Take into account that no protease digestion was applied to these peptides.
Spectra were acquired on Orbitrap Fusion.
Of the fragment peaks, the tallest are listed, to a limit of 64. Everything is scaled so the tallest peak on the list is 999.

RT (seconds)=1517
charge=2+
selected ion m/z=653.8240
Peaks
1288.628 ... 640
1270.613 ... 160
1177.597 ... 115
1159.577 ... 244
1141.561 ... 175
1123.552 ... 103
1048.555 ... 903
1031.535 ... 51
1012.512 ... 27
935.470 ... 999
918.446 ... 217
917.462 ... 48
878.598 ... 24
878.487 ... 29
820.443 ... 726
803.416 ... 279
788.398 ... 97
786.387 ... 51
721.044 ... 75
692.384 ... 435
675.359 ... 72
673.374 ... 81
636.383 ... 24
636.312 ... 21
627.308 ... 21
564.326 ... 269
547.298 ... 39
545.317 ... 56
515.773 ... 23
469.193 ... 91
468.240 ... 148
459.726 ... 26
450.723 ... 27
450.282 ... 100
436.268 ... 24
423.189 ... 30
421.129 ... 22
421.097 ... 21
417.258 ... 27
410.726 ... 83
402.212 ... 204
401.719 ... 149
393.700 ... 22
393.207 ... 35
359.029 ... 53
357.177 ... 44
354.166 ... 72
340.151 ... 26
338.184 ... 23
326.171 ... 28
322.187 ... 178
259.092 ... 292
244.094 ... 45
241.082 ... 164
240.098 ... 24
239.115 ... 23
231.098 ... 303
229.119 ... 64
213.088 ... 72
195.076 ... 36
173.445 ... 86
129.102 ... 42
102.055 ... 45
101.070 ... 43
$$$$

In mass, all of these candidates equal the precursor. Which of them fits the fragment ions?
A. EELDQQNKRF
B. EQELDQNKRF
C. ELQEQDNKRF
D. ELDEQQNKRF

Answer: A

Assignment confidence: 0.99
Peaks accounted for: y2 (322.187); y3 (450.282); y4 (564.326); y5 (692.384); y6 (820.443); y6++ (410.726); y7 (935.470); y7++ (468.240); y8 (1048.555); y9 (1177.597); b2 (259.092); b9 (1141.561); y4-NH3 (547.298); y5-NH3 (675.359); y5-NH3++ (338.184); y6-NH3 (803.416); y6-NH3++ (402.212); y7-H2O (917.462); y7-NH3 (918.446); y7-NH3++ (459.726); y8-NH3 (1031.535); y8-H2O++ (515.773); y9-H2O (1159.577); b2-H2O (241.082); b3-H2O (354.166); b4-H2O (469.193); b9-H2O (1123.552); a1 (102.055); a2 (231.098); internal-LD (229.119); internal-DQ (244.094); internal-LDQ (357.177); immonium Q (101.070)